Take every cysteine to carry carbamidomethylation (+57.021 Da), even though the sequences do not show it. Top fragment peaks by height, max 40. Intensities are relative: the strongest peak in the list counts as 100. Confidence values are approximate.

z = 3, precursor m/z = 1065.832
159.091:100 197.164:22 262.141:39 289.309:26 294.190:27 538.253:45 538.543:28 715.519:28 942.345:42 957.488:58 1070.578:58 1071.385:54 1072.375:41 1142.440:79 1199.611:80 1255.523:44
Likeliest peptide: KIEDSIEAAIEWLEANQLAECDEFEDK
Estimated confidence: 0.90
Calculated mass: 3194.4602 Da
Explained intensity: 78%
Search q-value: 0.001
Protein match: Heat shock 70 kDa protein 3 (HSP70-3, O65719)
Location: 575-601
Taxon: Arabidopsis thaliana
Stretches of unproven order: K1-A9, W12-Q17, C21-E23, F24-E25, D26-K27
What each peak is: 159.09 is imm W; 262.14 is y2; 538.25 is y4; 942.35 is y7; 957.49 is b9; 1070.58 is b10; 1071.39 is y8; 1142.44 is y9; 1199.61 is b11; 1255.52 is y10

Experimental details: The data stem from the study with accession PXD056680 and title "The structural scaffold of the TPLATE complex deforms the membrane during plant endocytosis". Taxonomy: Arabidopsis thaliana. Proteolysis was carried out with trypsin.